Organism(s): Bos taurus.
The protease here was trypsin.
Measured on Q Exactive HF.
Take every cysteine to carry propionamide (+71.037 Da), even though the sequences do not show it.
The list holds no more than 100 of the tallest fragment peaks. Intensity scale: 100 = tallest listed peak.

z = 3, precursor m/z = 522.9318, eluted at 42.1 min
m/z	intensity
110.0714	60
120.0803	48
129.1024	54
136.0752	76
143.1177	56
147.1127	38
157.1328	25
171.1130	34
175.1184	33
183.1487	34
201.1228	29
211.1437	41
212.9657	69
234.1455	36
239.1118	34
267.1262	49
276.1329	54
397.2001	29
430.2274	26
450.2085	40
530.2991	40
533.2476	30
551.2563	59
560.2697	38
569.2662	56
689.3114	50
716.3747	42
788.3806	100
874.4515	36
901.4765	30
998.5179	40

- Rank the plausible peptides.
  HTQTTPLVEYYSK
Est. probability: 0.99

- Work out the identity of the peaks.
    788.3806 y6+
  136.0752 imm. Y
  110.0714 imm. H
  551.2563 b5-H2O+
  569.2662 b5+
  276.1329 b5-H2O++
  129.1024 y1-H2O+
  689.3114 y5+
  211.1437 int PL
  998.5179 y8+
  450.2085 b4-H2O+
  147.1127 y1+
  560.2697 y4+
  234.1455 y2+
  183.1487 int PL-CO
  239.1118 b2+

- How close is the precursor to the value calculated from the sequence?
  m/z calculated: 522.9315. Resulting error: +0.6 ppm.

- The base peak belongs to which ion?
  The annotation at m/z 788.3806 is y6+, which stands for the last 6 residues (VEYYSK), charge 1+.